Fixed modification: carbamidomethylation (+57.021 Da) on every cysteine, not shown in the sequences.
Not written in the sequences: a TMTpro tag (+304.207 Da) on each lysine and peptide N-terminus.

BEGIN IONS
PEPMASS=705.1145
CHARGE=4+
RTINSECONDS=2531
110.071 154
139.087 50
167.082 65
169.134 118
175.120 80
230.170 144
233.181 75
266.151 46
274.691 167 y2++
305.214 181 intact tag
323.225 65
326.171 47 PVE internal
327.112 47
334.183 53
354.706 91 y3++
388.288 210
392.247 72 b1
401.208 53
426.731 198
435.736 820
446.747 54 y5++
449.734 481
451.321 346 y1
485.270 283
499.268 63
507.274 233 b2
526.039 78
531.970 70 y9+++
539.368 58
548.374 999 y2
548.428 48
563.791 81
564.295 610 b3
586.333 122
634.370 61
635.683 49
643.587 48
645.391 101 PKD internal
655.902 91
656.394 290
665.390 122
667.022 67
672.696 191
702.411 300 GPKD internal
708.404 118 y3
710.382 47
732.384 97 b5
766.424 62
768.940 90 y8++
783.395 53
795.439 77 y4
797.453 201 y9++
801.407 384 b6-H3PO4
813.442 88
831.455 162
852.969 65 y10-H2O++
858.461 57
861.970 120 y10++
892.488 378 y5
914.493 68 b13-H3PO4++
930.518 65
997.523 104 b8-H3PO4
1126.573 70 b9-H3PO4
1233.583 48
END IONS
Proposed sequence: SDGPAS[+79.9663]PVEGPKDPSCPK, probability 99%
Mods: phosphorylation on S6
Molecular formula: C100[13C]21H197N24[15N]6O41PS
Precursor mass error: +1.8 ppm
Source protein: Zinc finger homeobox protein 3 (ZFHX3, Q15911)
Location: 3672-3689
Taxon: Homo sapiens
Measured neutral mass: 2816.429 Da

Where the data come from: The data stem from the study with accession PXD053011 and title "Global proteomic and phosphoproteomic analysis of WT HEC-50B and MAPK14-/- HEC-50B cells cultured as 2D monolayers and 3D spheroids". Source species: Homo sapiens. Experimental condition: strain: HEC-50B; material: cells; time: 12 days culture; extract: phosphopeptides (Fe-NTA enrichment); mixed conditions: wild type and MAPK14 knockout, 2D monolayer and 3D spheroid; fraction: 3. The digestion used trypsin. The mass spectrometer used was Orbitrap Exploris 480, with HCD as the fragmentation method.